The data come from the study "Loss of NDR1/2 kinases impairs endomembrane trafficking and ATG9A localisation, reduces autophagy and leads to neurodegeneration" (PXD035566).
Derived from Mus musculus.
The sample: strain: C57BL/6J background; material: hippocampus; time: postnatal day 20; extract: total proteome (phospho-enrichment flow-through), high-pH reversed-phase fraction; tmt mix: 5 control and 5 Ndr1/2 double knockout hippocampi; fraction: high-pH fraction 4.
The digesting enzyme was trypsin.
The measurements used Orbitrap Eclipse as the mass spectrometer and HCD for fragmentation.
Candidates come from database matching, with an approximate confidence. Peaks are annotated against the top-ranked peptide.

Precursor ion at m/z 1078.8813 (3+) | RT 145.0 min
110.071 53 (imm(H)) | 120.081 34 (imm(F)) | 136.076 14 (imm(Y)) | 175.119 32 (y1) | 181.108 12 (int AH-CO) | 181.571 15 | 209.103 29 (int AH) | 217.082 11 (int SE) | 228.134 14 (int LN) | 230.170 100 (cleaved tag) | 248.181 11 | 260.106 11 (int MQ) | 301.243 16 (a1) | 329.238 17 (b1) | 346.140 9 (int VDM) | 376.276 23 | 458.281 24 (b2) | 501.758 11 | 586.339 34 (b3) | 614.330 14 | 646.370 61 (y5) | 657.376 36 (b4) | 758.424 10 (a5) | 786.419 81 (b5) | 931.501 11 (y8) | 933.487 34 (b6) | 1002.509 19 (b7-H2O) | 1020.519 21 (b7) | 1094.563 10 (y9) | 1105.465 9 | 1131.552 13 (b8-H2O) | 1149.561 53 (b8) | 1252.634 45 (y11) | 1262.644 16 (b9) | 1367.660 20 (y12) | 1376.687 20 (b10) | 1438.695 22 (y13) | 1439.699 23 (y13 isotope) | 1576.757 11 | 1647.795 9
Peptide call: (tmt)-VEQAEFSELNLVAHADGTYAVDMQVLR
P(correct): 99%
Alternatives: none found
Modified residues: a TMT 6/10/11-plex tag on the N-terminus; Monoisotopic mass: 3233.6230 Da; Error: -0.3 ppm; Intensity explained: 90%; From protein: Synapsin-2 (Syn2, Q64332); Residues: 144-170; Observed mass: 3233.622 Da; Order not shown by the fragments: L11-H14, G17-T18, A20-D22, M23-L26